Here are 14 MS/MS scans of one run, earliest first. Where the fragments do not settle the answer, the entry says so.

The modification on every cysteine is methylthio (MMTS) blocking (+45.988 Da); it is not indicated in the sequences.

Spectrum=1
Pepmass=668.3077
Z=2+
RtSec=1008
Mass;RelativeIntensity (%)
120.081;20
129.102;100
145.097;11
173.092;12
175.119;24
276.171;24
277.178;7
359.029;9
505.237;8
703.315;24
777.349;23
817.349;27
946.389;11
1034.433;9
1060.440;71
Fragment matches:
* 120.081 = imm. F
* 175.119 = y(1)
* 276.171 = b(2)
* 703.315 = y(6)
* 817.349 = y(7)
* 946.389 = y(8)
* 1060.440 = y(9)
Proposed sequence: FKNENANNNDR
Posterior probability: 95%
Mods: none
Theoretical neutral mass: 1334.5963 Da
Precursor mass error: +3.4 ppm
Matched intensity: 53%
Bond coverage: 5 of 10
Stretches of unproven order: F1-K2, A6-D10

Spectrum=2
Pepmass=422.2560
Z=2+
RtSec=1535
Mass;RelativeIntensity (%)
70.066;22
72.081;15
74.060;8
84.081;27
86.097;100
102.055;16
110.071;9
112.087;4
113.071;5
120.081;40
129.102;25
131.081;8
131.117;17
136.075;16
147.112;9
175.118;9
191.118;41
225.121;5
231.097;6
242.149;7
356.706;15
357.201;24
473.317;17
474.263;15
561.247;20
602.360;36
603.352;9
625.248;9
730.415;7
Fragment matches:
* 84.081 = imm. K-NH3
* 86.097 = imm. L/I
* 102.055 = imm. E
* 112.087 = imm. R-NH3
* 129.102 = y(1)-H2O
* 147.112 = y(1)
* 225.121 = b(2)-NH3
* 242.149 = b(2)
* 356.706 = y(6)-H2O++
* 357.201 = y(6)-NH3++
* 473.317 = y(4)
* 602.360 = y(5)
* 730.415 = y(6)
Proposed sequence: LQEGIRK
Posterior probability: 80%
Could also be: another sequence or form, 20%

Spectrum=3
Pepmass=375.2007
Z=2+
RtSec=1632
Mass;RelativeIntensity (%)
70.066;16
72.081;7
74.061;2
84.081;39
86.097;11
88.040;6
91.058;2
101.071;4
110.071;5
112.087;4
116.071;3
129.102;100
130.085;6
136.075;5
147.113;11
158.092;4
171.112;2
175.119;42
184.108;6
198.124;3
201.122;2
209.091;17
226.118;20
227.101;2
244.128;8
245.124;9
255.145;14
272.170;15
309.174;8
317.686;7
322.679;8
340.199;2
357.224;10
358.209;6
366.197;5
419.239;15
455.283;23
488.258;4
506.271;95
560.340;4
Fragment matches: none
Proposed sequence: no confident match

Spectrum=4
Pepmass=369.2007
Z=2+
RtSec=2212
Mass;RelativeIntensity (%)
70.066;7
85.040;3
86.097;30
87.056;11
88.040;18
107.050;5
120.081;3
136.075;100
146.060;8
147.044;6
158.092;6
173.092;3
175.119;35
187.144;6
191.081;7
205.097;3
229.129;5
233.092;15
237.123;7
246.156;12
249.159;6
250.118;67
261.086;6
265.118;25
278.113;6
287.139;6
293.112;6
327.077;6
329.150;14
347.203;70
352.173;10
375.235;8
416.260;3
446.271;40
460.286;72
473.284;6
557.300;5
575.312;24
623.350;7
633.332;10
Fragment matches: none
Proposed sequence: none found

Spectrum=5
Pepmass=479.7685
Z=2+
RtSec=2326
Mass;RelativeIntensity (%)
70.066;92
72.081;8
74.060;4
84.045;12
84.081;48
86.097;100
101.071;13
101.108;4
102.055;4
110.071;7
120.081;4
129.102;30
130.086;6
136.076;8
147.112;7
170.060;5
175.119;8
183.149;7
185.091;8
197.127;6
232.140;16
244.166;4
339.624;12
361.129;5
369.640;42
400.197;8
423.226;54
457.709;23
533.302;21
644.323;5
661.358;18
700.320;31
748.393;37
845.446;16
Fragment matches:
* 70.066 = imm. P
* 74.060 = imm. T
* 84.045 = imm. Q-NH3
* 86.097 = imm. L/I
* 101.071 = imm. Q
* 175.119 = y(1)
* 183.149 = a(2)
* 185.091 = int PS
* 423.226 = y(8)++
* 533.302 = y(5)
* 661.358 = y(6)
* 748.393 = y(7)
* 845.446 = y(8)
Proposed sequence: IPSQGTISR
Posterior probability: 90%
Mods: none
Theoretical neutral mass: 957.5243 Da
Precursor mass error: -2.0 ppm
Matched intensity: 58%
Bond coverage: 5 of 8
Stretches of unproven order: G5-S8

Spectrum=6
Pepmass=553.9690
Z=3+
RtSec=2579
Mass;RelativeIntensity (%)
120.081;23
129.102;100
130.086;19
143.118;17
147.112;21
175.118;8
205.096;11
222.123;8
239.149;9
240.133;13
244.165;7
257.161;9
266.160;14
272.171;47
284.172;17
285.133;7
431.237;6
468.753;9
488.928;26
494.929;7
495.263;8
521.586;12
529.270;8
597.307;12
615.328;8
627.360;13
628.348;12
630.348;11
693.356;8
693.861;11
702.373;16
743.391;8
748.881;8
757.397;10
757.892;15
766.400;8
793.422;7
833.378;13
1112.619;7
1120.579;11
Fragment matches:
* 120.081 = b(2)-H2O++
* 175.118 = y(1)
* 239.149 = b(2)-H2O
* 240.133 = b(2)-NH3
* 257.161 = b(2)
* 693.861 = y(12)-NH3++
* 702.373 = y(12)++
* 743.391 = b(13)++
* 757.397 = y(13)-H2O++
* 757.892 = y(13)-NH3++
* 766.400 = y(13)++
Proposed sequence: KQKAMITDPMDLLR
Posterior probability: 60%
Could also be: another sequence or form, 40%

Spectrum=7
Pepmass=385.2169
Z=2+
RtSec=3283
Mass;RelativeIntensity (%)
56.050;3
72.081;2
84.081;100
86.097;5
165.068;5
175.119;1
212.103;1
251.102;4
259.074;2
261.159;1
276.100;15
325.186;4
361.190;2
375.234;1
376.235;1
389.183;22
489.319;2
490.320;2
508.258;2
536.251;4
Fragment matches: none
Proposed sequence: unassigned

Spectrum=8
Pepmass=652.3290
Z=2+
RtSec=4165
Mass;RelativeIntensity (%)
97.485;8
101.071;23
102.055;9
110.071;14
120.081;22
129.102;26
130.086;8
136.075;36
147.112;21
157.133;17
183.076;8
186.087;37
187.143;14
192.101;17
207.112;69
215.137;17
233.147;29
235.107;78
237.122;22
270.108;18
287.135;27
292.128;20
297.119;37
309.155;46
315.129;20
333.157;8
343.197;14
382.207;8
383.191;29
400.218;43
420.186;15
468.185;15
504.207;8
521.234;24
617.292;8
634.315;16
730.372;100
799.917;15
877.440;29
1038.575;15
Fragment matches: none
Proposed sequence: none found

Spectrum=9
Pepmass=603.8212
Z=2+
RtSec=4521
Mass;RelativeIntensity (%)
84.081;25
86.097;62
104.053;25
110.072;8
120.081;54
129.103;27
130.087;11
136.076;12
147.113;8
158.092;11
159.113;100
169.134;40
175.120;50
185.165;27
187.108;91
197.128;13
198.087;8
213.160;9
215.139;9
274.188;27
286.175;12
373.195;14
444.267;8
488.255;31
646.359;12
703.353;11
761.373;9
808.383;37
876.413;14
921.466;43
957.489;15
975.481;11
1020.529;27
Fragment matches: none
Proposed sequence: no peptide assigned

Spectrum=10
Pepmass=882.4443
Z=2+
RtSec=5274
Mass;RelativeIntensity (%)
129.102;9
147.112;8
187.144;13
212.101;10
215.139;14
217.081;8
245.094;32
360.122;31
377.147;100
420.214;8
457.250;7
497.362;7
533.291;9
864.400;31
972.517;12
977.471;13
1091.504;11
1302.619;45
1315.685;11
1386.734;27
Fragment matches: none
Proposed sequence: none found

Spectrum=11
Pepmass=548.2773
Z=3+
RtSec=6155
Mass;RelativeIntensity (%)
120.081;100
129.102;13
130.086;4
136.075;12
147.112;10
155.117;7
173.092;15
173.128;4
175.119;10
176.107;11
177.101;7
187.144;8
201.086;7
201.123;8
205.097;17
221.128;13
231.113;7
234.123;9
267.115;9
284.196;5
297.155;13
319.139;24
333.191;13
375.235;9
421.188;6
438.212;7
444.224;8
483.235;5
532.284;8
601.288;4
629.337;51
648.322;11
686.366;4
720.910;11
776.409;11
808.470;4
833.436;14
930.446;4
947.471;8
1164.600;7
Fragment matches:
* 120.081 = imm. F
* 136.075 = imm. Y
* 175.119 = y(1)
* 221.128 = a(2)
* 231.113 = b(2)-H2O
* 648.322 = y(10)++
* 1164.600 = y(9)
Proposed sequence: FTVMYNDDKLLQR
Posterior probability: 45%
Could also be: another sequence or form, 55%

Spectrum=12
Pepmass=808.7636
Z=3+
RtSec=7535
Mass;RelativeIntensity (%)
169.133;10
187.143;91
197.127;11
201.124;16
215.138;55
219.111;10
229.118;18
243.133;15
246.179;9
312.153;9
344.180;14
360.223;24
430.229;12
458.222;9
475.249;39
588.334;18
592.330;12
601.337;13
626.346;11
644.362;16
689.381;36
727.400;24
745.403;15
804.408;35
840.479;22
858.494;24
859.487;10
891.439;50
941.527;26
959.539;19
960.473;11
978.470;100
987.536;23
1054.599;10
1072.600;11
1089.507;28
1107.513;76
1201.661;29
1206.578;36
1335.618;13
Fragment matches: none
Proposed sequence: unassigned

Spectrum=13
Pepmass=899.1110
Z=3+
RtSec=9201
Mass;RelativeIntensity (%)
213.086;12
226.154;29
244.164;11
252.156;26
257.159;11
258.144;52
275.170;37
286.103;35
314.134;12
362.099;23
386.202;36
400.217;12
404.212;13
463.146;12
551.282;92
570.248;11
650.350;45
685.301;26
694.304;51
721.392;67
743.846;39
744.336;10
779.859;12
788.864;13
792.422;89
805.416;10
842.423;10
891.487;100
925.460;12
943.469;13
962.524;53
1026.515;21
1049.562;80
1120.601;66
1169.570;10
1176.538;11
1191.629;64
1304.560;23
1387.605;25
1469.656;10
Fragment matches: none
Proposed sequence: no peptide assigned

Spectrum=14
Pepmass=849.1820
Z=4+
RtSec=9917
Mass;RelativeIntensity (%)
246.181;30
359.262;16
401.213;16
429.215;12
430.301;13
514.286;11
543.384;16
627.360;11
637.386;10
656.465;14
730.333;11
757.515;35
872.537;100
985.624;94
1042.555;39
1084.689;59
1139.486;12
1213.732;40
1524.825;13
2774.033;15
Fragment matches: none
Proposed sequence: no peptide assigned

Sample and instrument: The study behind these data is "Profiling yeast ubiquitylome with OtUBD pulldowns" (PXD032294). The sample derives from Saccharomyces cerevisiae. Recorded for this sample: material: whole cell lysate, affinity pulldown eluate; medium: YPD; time: mid-exponential phase. Cleavage enzyme: trypsin. Mass spectrometer: Q Exactive.